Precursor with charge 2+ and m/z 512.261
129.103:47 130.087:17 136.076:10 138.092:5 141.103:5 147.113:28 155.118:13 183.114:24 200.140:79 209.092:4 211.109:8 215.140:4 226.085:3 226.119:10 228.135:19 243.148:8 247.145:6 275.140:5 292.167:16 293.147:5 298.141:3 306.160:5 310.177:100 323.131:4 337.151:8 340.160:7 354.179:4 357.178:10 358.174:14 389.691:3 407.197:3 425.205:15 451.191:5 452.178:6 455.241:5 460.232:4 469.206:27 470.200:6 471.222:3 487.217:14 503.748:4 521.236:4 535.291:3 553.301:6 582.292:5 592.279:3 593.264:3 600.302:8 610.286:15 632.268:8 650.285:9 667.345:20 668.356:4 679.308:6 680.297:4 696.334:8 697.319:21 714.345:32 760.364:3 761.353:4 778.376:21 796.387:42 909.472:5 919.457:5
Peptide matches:
1. NLENKDYK (confidence 99%)
Modifications: none; Elemental formula: C44H70N12O16; Explained intensity: 72%; Backbone bonds with an ion: 7 of 7; Protein's organism: Homo sapiens; Precursor neutral mass: 1022.507 Da
Identified fragments:
| m/z | ion |
|---|---|
| 129.10 | y1-H2O |
| 130.09 | y1-NH3 |
| 136.08 | imm. Y |
| 147.11 | y1 |
| 200.14 | a2 |
| 211.11 | b2-NH3 |
| 228.14 | b2 |
| 243.15 | internal NK |
| 292.17 | y2-H2O |
| 293.15 | y2-NH3 |
| 310.18 | y2 |
| 357.18 | b3 |
| 358.17 | internal NKD |
| 389.69 | y6-H2O++ |
| 407.20 | y3-H2O |
| 425.21 | y3 |
| 455.24 | y7++ |
| 471.22 | b4 |
| 487.22 | internal ENKD |
| 503.75 | parent-NH3++ |
| 521.24 | internal NKDY |
| 535.29 | y4-H2O |
| 553.30 | y4 |
| 582.29 | b5-NH3 |
| 667.35 | y5 |
| 696.33 | b6-H2O |
| 697.32 | b6-NH3 |
| 714.35 | b6 |
| 778.38 | y6-H2O |
| 796.39 | y6 |
| 909.47 | y7 |

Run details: The sample is from Homo sapiens. Precursor fragmentation: HCD.